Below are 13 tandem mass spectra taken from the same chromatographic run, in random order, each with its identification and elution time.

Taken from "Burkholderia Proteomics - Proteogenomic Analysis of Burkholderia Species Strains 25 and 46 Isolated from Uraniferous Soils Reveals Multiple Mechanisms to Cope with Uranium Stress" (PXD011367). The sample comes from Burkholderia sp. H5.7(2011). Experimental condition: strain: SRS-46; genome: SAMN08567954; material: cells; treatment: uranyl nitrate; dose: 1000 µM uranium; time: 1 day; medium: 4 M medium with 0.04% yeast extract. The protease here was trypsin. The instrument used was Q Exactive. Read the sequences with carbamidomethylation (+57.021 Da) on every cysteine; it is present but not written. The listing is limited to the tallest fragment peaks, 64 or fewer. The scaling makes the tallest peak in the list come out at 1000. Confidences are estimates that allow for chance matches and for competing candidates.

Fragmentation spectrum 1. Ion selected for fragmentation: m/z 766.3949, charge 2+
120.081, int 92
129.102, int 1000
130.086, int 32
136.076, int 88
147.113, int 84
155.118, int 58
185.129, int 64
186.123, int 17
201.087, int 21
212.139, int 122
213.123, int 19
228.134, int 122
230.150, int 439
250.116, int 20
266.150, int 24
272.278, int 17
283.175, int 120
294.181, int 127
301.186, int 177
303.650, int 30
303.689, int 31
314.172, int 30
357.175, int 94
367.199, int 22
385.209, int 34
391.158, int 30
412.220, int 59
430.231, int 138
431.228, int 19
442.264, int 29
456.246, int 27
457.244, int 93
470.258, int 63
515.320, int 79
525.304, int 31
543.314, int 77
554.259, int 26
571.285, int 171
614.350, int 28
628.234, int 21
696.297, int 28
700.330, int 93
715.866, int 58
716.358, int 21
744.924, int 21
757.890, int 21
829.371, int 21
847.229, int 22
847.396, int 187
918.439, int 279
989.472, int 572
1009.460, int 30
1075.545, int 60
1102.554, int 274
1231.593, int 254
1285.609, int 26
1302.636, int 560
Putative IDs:
* TKAEIAAFENYFK, firm
Interpreted peaks: y1 147.113; y2 294.181; y3 457.244; y4 571.285; y5 700.330; y6 847.396; y7 918.439; y8 989.472; y9 1102.554; y10 1231.593; y11 1302.636; y12++ 715.866; b2 230.150; b3 301.186; b4 430.231; b5 543.314; b6 614.350; b10 1075.545; y1-H2O 129.102; y1-NH3 130.086; y4-NH3 554.259; y11-NH3 1285.609; b2-H2O 212.139; b2-NH3 213.123; b3-H2O 283.175; b4-H2O 412.220; b5-H2O 525.304; a5 515.320; internal IA 185.129; internal AE 201.087; internal AEI 314.172; internal AEIA 385.209; internal FEN 391.158; internal KAEI 442.264; Imm-F 120.081; Imm-Y 136.076
RT: 48.5 min

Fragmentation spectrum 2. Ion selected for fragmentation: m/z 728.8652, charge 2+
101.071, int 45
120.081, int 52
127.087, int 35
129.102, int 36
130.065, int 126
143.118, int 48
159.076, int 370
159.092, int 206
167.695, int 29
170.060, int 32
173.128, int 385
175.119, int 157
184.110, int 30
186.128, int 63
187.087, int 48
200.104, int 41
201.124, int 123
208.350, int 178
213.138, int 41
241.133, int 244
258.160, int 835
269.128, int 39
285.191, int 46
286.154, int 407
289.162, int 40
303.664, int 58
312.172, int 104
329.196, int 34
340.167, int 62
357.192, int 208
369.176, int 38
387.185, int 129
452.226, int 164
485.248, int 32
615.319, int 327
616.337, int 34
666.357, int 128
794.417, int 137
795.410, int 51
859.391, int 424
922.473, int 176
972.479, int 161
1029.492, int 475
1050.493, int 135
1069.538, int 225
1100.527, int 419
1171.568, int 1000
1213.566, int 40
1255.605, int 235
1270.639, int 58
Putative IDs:
* WVAAGIEDGTQGPR, firm
Interpreted peaks: y1 175.119; y3 329.196; y6 615.319; y8 859.391; y9 972.479; y10 1029.492; y11 1100.527; y12 1171.568; y13 1270.639; b2 286.154; b3 357.192; b5 485.248; a2 258.160; internal GT 159.076; internal AAG 200.104; Imm-Q 101.071; Imm-W 159.092
RT: 34.6 min

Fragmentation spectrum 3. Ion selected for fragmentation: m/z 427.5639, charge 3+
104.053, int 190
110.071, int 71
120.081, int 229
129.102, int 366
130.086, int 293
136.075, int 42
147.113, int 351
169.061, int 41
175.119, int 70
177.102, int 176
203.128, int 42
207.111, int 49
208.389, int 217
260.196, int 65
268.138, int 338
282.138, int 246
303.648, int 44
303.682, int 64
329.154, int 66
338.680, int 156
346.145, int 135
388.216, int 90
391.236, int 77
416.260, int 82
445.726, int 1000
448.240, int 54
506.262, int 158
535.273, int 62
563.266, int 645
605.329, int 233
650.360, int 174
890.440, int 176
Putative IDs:
* DGRPHIVDMIK, firm
Interpreted peaks: y1 147.113; y2 260.196; y3 391.236; y4 506.262; y5 605.329; b3 329.154; b5 563.266; b5++ 282.138; b6++ 338.680; b7++ 388.216; b8 890.440; b8++ 445.726; y1-H2O 129.102; y1-NH3 130.086; a5 535.273; internal VDM 346.145; internal GRPH 448.240; Imm-M 104.053; Imm-H 110.071
RT: 40.4 min

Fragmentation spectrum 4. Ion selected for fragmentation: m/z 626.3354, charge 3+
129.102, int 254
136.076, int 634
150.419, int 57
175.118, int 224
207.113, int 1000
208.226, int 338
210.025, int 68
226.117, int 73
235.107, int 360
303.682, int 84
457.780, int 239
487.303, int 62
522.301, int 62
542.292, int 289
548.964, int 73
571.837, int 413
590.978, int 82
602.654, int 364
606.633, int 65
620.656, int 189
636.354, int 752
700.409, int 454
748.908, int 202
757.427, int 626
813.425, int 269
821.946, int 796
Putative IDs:
* AYENKEVELASRVNVR, firm
Interpreted peaks: y1 175.118; y4 487.303; y8++ 457.780; y9++ 522.301; y10++ 571.837; y11++ 636.354; y12++ 700.409; y13++ 757.427; y14++ 821.946; y15+++ 602.654; b2 235.107; y13-NH3++ 748.908; y14-NH3++ 813.425; a2 207.113; precursor-NH3+++ 620.656; Imm-Y 136.076
RT: 35.3 min

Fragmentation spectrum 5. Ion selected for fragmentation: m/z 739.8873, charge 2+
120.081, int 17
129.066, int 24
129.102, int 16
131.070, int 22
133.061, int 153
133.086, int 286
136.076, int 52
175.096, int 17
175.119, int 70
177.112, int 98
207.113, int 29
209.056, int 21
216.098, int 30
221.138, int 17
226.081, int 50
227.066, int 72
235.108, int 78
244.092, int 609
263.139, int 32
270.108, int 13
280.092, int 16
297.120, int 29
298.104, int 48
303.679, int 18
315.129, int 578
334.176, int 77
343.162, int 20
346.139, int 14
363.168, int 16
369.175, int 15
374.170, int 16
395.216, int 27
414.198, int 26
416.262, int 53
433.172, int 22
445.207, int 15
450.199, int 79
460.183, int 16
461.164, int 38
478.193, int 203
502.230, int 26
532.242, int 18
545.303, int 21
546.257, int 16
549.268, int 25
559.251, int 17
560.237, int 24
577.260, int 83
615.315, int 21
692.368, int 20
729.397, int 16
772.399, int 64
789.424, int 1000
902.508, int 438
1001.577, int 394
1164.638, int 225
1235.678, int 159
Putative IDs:
* DQAYVIPFEQLR, firm
Interpreted peaks: y1 175.119; y3 416.262; y4 545.303; y5 692.368; y6 789.424; y6++ 395.216; y7 902.508; y8 1001.577; y9 1164.638; y10 1235.678; b2 244.092; b3 315.129; b4 478.193; b5 577.260; y6-NH3 772.399; b2-H2O 226.081; b2-NH3 227.066; b3-H2O 297.120; b3-NH3 298.104; b4-H2O 460.183; b4-NH3 461.164; b5-H2O 559.251; b5-NH3 560.237; a2 216.098; a4 450.199; a5 549.268; internal AY-CO 207.113; internal AY 235.108; internal YV 263.139; internal AYV 334.176; internal QAY 363.168; internal PFE 374.170; internal PFEQ 502.230; internal PFEQL 615.315; Imm-F 120.081; Imm-Y 136.076
RT: 48.1 min

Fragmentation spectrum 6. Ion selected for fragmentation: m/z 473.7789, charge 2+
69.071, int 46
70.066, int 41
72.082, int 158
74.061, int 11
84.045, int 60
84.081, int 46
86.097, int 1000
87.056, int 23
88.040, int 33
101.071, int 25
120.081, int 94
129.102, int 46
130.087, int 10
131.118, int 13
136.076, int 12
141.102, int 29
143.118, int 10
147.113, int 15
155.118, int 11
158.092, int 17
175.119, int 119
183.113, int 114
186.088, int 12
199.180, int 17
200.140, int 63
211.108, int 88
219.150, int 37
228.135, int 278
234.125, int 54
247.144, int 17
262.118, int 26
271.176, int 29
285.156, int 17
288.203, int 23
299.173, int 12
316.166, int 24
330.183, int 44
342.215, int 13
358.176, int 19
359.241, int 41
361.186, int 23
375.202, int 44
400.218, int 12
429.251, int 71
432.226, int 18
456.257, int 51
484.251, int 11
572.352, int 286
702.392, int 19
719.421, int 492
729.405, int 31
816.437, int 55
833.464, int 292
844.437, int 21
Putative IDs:
* INFVNALR, firm
Interpreted peaks: y1 175.119; y2 288.203; y3 359.241; y5 572.352; y6 719.421; y7 833.464; b2 228.135; b3 375.202; y1-NH3 158.092; y2-NH3 271.176; y3-NH3 342.215; y6-NH3 702.392; y7-NH3 816.437; b2-NH3 211.108; b3-NH3 358.176; b4-H2O 456.257; a2 200.140; internal NA 186.088; internal FV-CO 219.150; internal NF-CO 234.125; internal FV 247.144; internal NF 262.118; internal VNA 285.156; internal NAL 299.173; internal NFV 361.186; internal FVNA 432.226; Imm-V 72.082; Imm-L/I 86.097; Imm-N 87.056; Imm-F 120.081
RT: 38.0 min

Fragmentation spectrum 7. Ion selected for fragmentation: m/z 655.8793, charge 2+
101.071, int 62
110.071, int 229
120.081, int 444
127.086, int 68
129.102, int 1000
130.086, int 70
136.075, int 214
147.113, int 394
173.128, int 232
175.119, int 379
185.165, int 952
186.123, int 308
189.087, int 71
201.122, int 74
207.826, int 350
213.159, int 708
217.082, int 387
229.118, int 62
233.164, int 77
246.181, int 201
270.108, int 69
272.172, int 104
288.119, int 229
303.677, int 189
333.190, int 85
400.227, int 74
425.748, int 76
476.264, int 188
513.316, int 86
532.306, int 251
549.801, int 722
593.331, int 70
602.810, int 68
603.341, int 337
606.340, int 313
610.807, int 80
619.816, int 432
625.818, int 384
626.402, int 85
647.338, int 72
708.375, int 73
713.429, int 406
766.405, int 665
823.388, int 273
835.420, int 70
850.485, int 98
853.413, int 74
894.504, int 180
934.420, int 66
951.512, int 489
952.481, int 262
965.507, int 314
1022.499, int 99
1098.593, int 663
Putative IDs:
* VLFGKYAGQTVK, firm
Interpreted peaks: y1 147.113; y2 246.181; y5 532.306; y6 603.341; y7 766.405; y8 894.504; y9 951.512; y9++ 476.264; y10 1098.593; y10++ 549.801; y11++ 606.340; b2 213.159; y1-H2O 129.102; y1-NH3 130.086; a2 185.165; internal TV-CO 173.128; internal GK 186.123; internal TV 201.122; internal FGK 333.190; Imm-Q 101.071; Imm-F 120.081; Imm-Y 136.075
RT: 32.3 min

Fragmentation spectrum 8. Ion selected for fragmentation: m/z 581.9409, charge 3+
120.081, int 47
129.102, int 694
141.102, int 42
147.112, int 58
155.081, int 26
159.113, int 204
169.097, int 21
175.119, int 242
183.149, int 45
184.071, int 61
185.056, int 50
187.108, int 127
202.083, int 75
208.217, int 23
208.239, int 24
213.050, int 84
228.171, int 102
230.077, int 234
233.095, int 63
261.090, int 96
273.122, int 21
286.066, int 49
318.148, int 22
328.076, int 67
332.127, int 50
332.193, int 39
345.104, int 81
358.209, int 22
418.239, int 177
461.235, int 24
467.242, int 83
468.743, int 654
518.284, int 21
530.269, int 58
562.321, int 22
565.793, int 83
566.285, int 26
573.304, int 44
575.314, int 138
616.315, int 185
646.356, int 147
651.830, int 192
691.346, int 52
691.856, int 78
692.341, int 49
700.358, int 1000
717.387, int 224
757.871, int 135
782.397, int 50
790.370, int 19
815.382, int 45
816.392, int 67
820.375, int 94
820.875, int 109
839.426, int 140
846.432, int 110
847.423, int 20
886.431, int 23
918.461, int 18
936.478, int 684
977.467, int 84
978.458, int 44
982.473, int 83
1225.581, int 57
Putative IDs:
* NDDPATASRPWDKDR, firm
Interpreted peaks: y1 175.119; y3 418.239; y6 816.392; y8++ 530.269; y9++ 565.793; y10++ 616.315; y11++ 651.830; y12++ 700.358; y12+++ 467.242; y13++ 757.871; y14++ 815.382; b2 230.077; b3 345.104; y2-NH3 273.122; y12-H2O++ 691.346; b2-NH3 213.050; b3-NH3 328.076; a2 202.083
RT: 25.9 min

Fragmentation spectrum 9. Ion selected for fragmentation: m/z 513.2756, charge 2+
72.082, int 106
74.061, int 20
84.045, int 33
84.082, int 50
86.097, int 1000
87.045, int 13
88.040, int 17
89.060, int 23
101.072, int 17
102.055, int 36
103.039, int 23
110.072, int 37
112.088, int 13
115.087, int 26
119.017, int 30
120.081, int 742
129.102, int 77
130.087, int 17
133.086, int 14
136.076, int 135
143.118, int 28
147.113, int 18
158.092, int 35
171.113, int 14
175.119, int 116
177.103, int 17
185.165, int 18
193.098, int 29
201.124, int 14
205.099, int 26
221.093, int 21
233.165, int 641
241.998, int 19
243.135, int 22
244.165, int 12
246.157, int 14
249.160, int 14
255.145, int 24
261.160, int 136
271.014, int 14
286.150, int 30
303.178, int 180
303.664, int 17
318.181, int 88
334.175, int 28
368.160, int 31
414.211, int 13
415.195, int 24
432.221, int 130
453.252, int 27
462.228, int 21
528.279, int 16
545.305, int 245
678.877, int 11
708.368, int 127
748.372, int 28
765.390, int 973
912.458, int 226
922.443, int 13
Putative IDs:
* LFGYLEGAR, firm
Interpreted peaks: y1 175.119; y2 246.157; y3 303.178; y4 432.221; y5 545.305; y6 708.368; y7 765.390; y8 912.458; b2 261.160; b3 318.181; y1-NH3 158.092; y3-NH3 286.150; y4-H2O 414.211; y4-NH3 415.195; y5-NH3 528.279; a2 233.165; internal FG-CO 177.103; internal GY-CO 193.098; internal FG 205.099; internal GY 221.093; internal LE 243.135; internal GYL 334.175; internal FGY 368.160; Imm-E-H2O 84.045; Imm-L/I 86.097; Imm-E 102.055; Imm-R-NH3 112.088; Imm-F 120.081; Imm-Y 136.076
RT: 39.1 min

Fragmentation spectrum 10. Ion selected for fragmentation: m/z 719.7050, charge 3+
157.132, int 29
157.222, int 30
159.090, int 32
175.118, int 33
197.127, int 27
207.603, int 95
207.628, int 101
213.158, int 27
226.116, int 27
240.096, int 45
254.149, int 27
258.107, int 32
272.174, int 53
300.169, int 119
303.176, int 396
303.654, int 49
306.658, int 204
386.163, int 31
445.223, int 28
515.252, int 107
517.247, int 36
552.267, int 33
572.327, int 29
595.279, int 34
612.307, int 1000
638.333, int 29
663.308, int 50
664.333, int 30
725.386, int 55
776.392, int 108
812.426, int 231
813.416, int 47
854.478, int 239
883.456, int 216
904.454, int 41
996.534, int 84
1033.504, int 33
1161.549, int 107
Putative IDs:
* LWDTFLQEQLASLPPDQR, firm
Interpreted peaks: y1 175.118; y2 303.176; y4 515.252; y5 612.307; y5++ 306.658; y6 725.386; y7 812.426; y8 883.456; y9 996.534; b2 300.169; b5 663.308; b6 776.392; b7 904.454; b8 1033.504; b9 1161.549; y5-NH3 595.279; a2 272.174; internal QE-H2O 240.096; internal QE 258.107; internal QEQ 386.163; Imm-W 159.090
RT: 53.3 min

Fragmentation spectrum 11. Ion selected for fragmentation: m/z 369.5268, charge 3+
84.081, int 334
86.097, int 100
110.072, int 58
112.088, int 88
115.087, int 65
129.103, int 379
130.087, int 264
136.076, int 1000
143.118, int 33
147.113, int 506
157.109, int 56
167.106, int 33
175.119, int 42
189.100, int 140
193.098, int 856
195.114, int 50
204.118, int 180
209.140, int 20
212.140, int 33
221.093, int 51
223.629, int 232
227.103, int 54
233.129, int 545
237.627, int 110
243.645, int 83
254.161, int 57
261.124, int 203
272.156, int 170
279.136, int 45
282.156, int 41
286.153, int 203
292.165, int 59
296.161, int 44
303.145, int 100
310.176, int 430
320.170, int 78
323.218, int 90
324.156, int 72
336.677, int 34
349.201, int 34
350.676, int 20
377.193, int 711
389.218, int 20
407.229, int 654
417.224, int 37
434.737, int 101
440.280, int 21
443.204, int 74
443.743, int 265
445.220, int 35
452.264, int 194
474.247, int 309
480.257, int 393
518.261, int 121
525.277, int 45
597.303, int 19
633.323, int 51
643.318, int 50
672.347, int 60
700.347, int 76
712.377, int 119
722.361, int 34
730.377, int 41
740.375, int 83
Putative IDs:
* GYRPPEPYK, firm
Interpreted peaks: y1 147.113; y2 310.176; y3 407.229; y3++ 204.118; y5 633.323; y6 730.377; y7++ 443.743; y8++ 525.277; b2 221.093; b3 377.193; b3++ 189.100; b4 474.247; b4++ 237.627; b5++ 286.153; b6 700.347; b6++ 350.676; y1-H2O 129.103; y1-NH3 130.087; y2-H2O 292.165; y3-H2O 389.218; y4-H2O 518.261; y7-H2O++ 434.737; a2 193.098; a3 349.201; a6 672.347; internal PP 195.114; internal PE 227.103; internal PY-CO 233.129; internal RP 254.161; internal PY 261.124; internal YR 320.170; internal PPE 324.156; internal YRP 417.224; internal RPPE 480.257; Imm-K-NH3 84.081; Imm-R-NH3 112.088; Imm-Y 136.076
RT: 24.4 min

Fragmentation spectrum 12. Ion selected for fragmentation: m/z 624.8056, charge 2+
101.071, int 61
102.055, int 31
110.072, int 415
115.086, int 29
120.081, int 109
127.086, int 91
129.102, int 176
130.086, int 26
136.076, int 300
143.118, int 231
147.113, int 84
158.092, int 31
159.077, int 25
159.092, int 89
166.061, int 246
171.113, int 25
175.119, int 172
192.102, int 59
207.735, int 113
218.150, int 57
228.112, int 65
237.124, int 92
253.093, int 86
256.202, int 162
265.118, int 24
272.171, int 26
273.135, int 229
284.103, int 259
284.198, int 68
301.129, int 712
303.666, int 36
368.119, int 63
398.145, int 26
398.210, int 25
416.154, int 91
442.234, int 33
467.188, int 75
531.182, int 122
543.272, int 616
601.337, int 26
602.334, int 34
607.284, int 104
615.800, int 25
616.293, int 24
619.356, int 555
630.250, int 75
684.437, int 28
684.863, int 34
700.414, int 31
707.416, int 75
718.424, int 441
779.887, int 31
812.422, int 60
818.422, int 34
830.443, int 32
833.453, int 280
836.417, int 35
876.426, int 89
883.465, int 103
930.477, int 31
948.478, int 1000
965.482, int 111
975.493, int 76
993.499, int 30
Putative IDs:
* YHDDVPLFSR, firm
Interpreted peaks: y1 175.119; y5 619.356; y6 718.424; y7 833.453; y8 948.478; y9++ 543.272; b2 301.129; b3 416.154; b4 531.182; b5 630.250; y1-NH3 158.092; y5-NH3 602.334; y6-H2O 700.414; b3-H2O 398.145; a2 273.135; precursor-H2O++ 615.800; precursor-NH3++ 616.293; internal HD 253.093; internal HDD 368.119; internal HDDV 467.188; Imm-H 110.072; Imm-F 120.081; Imm-Y 136.076
RT: 34.7 min

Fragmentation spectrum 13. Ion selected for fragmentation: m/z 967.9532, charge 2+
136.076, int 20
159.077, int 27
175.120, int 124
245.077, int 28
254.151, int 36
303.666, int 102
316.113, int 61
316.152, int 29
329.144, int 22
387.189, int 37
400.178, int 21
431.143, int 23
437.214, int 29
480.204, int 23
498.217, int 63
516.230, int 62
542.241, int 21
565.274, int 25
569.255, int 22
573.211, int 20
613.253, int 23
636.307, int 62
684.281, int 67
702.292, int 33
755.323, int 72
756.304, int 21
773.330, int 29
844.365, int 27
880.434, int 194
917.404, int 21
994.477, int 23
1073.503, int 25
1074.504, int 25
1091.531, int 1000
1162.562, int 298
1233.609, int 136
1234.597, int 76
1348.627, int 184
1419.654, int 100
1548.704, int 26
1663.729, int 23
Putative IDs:
* ASLDEADAAPNPFAQFDR, firm
Interpreted peaks: y1 175.120; y3 437.214; y4 565.274; y5 636.307; y7 880.434; y8 994.477; y9 1091.531; y10 1162.562; y11 1233.609; y12 1348.627; y13 1419.654; y14 1548.704; y15 1663.729; b2 159.077; b4 387.189; b5 516.230; b7 702.292; b8 773.330; b9 844.365; y9-H2O 1073.503; y9-NH3 1074.504; b3-H2O 254.151; b5-H2O 498.217; b6-H2O 569.255; b7-H2O 684.281; b8-H2O 755.323; internal DE 245.077; internal DEA 316.113; internal SLD 316.152; internal ADAA 329.144; internal DEAD 431.143
RT: 46.3 min